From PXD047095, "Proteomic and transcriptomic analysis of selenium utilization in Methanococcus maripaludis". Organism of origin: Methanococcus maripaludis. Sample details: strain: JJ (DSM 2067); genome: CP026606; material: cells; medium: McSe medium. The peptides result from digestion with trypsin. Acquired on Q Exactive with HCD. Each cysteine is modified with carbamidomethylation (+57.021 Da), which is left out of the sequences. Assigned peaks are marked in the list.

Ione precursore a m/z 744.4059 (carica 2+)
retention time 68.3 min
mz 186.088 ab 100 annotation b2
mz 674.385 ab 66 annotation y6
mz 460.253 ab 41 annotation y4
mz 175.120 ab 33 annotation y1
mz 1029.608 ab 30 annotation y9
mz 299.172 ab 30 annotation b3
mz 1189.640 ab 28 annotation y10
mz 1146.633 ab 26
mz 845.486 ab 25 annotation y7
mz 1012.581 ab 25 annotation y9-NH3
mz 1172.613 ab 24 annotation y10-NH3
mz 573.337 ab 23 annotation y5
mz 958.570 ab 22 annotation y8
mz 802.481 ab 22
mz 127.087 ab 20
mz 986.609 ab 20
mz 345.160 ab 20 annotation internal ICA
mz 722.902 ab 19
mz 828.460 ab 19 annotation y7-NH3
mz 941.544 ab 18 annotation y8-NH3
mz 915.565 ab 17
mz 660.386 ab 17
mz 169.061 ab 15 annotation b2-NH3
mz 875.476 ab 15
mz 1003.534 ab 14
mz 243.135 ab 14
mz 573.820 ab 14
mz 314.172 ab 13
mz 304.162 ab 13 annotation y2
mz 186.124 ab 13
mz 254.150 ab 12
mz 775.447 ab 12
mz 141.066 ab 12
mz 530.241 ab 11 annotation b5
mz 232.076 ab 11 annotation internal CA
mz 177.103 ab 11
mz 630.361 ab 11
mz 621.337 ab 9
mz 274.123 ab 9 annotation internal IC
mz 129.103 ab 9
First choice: ANICALK(carb)TLGVER
Probability correct: 90%
Alternative assignments: none in contention
PTMs: carbamylation on K7; Formula: C62H110N20O20S; Theoretical neutral mass: 1486.7926 Da; Mass error: +3.1 ppm; Matched intensity: 65%; Backbone bonds with an ion: 10 of 12; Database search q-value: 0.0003; Measured neutral mass: 1486.797 Da; Order taken from the database: A1-N2, G10-V11